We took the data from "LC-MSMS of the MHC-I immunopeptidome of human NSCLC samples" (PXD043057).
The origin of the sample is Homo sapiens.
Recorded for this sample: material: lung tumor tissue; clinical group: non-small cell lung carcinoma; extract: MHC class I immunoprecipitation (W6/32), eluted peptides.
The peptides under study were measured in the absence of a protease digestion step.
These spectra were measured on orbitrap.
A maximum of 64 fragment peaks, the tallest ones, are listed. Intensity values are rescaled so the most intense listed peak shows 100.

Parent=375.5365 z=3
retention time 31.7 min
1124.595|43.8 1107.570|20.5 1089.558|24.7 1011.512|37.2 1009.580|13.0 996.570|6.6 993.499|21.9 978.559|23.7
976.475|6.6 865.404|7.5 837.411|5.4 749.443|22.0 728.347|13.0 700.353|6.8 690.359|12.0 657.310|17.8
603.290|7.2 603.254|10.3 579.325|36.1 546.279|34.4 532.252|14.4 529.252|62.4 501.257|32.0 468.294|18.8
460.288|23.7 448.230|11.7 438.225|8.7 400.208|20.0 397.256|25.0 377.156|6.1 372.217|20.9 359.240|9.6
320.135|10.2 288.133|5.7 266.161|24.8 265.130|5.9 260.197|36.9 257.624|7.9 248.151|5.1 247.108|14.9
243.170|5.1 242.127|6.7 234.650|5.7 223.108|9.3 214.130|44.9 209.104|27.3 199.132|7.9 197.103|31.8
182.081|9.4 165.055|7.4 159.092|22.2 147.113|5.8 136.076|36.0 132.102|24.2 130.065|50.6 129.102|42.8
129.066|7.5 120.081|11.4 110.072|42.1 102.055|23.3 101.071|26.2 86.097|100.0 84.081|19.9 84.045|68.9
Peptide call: GRWEQAHKL [99%]
Modifications: none
Formula: C50H77N17O13
Precursor error: -0.9 ppm
Share of listed intensity explained: 62%
Cleavages seen: 7 of 8
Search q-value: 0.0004
Neutral mass: 1123.588 Da
Ions assigned:
1124.595|43.8[parent+] 1107.570|20.5[none] 1089.558|24.7[none] 1011.512|37.2[none] 1009.580|13.0[none] 996.570|6.6[none] 993.499|21.9[b8+] 978.559|23.7[none]
976.475|6.6[b8-NH3+] 865.404|7.5[b7+] 837.411|5.4[a7+] 749.443|22.0[none] 728.347|13.0[b6+] 700.353|6.8[a6+] 690.359|12.0[none] 657.310|17.8[b5+]
603.290|7.2[none] 603.254|10.3[none] 579.325|36.1[y5-NH3+] 546.279|34.4[none] 532.252|14.4[none] 529.252|62.4[b4+] 501.257|32.0[a4+] 468.294|18.8[y4+]
460.288|23.7[none] 448.230|11.7[none] 438.225|8.7[none] 400.208|20.0[b3+] 397.256|25.0[y3+] 377.156|6.1[none] 372.217|20.9[a3+] 359.240|9.6[none]
320.135|10.2[none] 288.133|5.7[none] 266.161|24.8[internal HK] 265.130|5.9[b4++] 260.197|36.9[y2+] 257.624|7.9[none] 248.151|5.1[none] 247.108|14.9[none]
243.170|5.1[y2-NH3+] 242.127|6.7[none] 234.650|5.7[y4++] 223.108|9.3[none] 214.130|44.9[b2+] 209.104|27.3[internal AH] 199.132|7.9[y3++] 197.103|31.8[b2-NH3+]
182.081|9.4[none] 165.055|7.4[none] 159.092|22.2[imm. W] 147.113|5.8[none] 136.076|36.0[none] 132.102|24.2[y1+] 130.065|50.6[none] 129.102|42.8[none]
129.066|7.5[none] 120.081|11.4[none] 110.072|42.1[imm. H] 102.055|23.3[imm. E] 101.071|26.2[imm. Q] 86.097|100.0[imm. L/I] 84.081|19.9[imm. K-NH3] 84.045|68.9[imm. E-H2O]